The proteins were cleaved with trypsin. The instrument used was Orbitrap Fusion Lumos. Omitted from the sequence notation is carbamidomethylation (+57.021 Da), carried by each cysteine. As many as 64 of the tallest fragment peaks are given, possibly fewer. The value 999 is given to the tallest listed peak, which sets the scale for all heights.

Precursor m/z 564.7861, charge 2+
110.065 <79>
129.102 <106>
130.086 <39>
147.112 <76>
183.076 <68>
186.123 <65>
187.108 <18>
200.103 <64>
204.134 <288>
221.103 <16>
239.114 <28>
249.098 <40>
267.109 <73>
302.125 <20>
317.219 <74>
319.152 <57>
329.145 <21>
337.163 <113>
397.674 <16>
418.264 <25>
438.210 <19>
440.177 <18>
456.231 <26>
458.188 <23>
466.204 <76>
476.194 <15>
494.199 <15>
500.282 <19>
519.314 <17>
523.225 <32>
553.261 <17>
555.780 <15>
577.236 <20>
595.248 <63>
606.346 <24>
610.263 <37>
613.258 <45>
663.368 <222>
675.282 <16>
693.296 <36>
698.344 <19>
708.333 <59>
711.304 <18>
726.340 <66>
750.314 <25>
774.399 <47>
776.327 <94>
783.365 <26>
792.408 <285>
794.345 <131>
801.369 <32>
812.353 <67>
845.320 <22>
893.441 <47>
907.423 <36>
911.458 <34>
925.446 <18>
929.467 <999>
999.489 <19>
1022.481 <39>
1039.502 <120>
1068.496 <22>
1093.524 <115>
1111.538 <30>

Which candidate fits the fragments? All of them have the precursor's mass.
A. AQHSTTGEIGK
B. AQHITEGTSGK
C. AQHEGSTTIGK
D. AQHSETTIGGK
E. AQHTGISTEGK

Option C: AQHEGSTTIGK.

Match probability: 0.99
Fragment ions:
| m/z | ion |
|---|---|
| 929.47 | y9 |
| 204.13 | y2 |
| 792.41 | y8 |
| 663.37 | y7 |
| 794.35 | b8-18 |
| 337.16 | b3 |
| 129.10 | y1-18 |
| 147.11 | y1 |
| 466.20 | b4 |
| 317.22 | y3 |
| 267.11 | internal HE |
| 183.08 | b2-17 |
| 812.35 | b8 |
| 186.12 | y2-18 |
| 200.10 | b2 |
| 319.15 | b3-18 |
| 774.40 | y8-18 |
| 249.10 | internal HE-18 |
| 130.09 | y1-17 |
| 610.26 | b6 |
| 907.42 | b9-18 |
| 693.30 | b7-18 |
| 911.46 | y9-18 |
| 523.23 | b5 |
| 239.11 | internal HE-28 |
| 456.23 | y9-18^2 |
| 418.26 | y4 |
| 606.35 | y6 |
| 438.21 | a4 |
| 187.11 | y2-17 |
| 711.30 | b7 |
| 925.45 | b9 |
| 519.31 | y5 |
| 397.67 | b8-18^2 |
| 555.78 | p-18^2 |